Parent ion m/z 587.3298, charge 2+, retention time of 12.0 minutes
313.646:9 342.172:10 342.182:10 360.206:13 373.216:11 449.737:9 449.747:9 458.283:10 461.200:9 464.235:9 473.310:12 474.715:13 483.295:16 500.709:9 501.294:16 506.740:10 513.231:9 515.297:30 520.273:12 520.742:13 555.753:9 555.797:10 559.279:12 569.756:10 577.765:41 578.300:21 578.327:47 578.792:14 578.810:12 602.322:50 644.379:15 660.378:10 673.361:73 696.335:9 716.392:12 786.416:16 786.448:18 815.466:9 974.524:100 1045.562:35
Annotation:
y5: 515.297
y6: 602.322
y7: 673.361
y8: 786.448
y10: 974.524
y11: 1045.562
b5: 501.294
b8: 716.392
b9: 815.466
y3-NH3: 342.182
b5-H2O: 483.295
a5: 473.310
parent-H2O²⁺: 578.327
parent-NH3²⁺: 578.810
Candidate peptides: {"KASTLASGVPSR": 0.99}
Mass error: -5.4 ppm; Intensity explained: 58%; Backbone bonds with an ion: 8 of 11; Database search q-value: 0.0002; Precursor neutral mass: 1172.645 Da; Termini: one end was not made by the enzyme; Stretches of unproven order: S3-T4, P10-R12

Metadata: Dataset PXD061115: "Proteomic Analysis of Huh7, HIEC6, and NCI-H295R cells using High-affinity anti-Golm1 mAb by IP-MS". This one is from Homo sapiens. Experimental condition: strain: NCI-H295R; treatment: control IgG pull-down; extract: immunoprecipitation. Protease: trypsin. Instrument = Bruker Daltonics timsTOF series.